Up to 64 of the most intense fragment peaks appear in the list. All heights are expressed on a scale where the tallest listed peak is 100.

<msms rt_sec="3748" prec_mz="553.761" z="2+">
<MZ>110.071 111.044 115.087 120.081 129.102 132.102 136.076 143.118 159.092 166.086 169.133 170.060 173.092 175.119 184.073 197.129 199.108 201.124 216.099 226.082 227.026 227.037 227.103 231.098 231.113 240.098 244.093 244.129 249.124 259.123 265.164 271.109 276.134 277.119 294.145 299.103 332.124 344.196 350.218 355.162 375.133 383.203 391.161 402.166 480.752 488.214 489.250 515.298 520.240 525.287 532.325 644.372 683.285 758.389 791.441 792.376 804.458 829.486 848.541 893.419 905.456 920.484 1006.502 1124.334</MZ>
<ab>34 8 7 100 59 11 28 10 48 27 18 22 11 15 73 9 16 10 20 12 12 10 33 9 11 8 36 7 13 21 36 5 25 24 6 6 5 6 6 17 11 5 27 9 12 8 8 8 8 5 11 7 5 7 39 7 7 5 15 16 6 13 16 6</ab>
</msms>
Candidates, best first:
- NEFPVPEQF (99%)
Calculated monoisotopic mass: 1105.5080 Da; Explained intensity: 29%; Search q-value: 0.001; Protein's organism: Homo sapiens; Observed mass: 1105.507 Da
Fragment ions:
  120.08 imm F
  166.09 y1+
  216.10 a2+
  226.08 b2-H2O+
  244.09 b2+
  276.13 y2-H2O+
  277.12 y2-NH3+
  294.15 y2+
  344.20 internal FPV
  355.16 internal PEQ
  391.16 b3+
  488.21 b4+
  520.24 y4+

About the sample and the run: The sample was sourced from Homo sapiens. Experimental condition: material: lung tumor tissue; clinical group: non-small cell lung carcinoma; extract: MHC class I immunoprecipitation (W6/32), eluted peptides. Was there a digestion step? No, the peptides were measured without protease treatment. Instrument used: orbitrap.